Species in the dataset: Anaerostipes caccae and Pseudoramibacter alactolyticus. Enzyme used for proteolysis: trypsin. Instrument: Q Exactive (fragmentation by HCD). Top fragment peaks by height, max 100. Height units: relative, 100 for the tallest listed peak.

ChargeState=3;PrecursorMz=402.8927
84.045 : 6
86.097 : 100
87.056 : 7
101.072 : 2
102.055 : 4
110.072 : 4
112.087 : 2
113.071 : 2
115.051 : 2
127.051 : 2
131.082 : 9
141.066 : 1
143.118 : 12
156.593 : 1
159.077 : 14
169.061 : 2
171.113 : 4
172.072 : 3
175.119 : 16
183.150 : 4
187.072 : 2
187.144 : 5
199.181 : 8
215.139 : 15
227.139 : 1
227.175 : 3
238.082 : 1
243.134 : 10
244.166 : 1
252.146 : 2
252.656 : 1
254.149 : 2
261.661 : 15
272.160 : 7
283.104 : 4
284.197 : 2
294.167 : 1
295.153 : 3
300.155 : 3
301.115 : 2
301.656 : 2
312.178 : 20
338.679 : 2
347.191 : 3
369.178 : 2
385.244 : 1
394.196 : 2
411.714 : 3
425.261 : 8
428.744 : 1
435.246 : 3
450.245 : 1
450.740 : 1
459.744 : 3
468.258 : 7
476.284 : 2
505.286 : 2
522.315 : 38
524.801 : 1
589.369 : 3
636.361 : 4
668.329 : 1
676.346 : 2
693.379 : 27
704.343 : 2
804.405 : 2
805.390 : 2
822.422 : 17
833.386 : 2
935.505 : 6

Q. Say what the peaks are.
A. 175.119 is y1 +R, 312.178 is y2 +H, 156.593 is y2^2+, 425.261 is y3 +I, 522.315 is y4 +P, 261.661 is y4^2+, 636.361 is y5 +N, 693.379 is y6 +G, 347.191 is y6^2+, 822.422 is y7 +E, 411.714 is y7^2+, 935.505 is y8 +L, 468.258 is y8^2+, 524.801 is y9^2+ +I, 159.077 is b2 +TG, 272.160 is b3 +I, 385.244 is b4 +L, 294.167 is y2-18, 295.153 is y2-17, 505.286 is y4-17, 676.346 is y6-17, 338.679 is y6-17^2+, 804.405 is y7-18, 805.390 is y7-17, 459.744 is y8-17^2+, 141.066 is b2-18, 254.149 is b3-18, 668.329 is b7-17, 131.082 is a2, 244.166 is a3, 143.118 is internal-GI-28, 169.061 is internal-EG-18, 171.113 is internal-GI, 172.072 is internal-GN, 187.072 is internal-EG, 199.181 is internal-IL-28, 215.139 is internal-LE-28, 227.175 is internal-IL, 243.134 is internal-LE, 283.104 is internal-EGN-18, 284.197 is internal-GIL, 300.155 is internal-LEG, 301.115 is internal-EGN, 84.045 is E-18 immonium, 86.097 is L/I immonium, 87.056 is N immonium, 102.055 is E immonium, 110.072 is H immonium, 112.087 is R-17 immonium

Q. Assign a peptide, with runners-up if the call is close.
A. TGILEGNPIHR
Estimated probability: 99%
Runners-up: none

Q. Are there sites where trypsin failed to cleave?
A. Missed cleavages: none.

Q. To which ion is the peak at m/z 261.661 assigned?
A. That peak, m/z 261.661, is y4^2+: the last 4 residues (PIHR), charge 2+.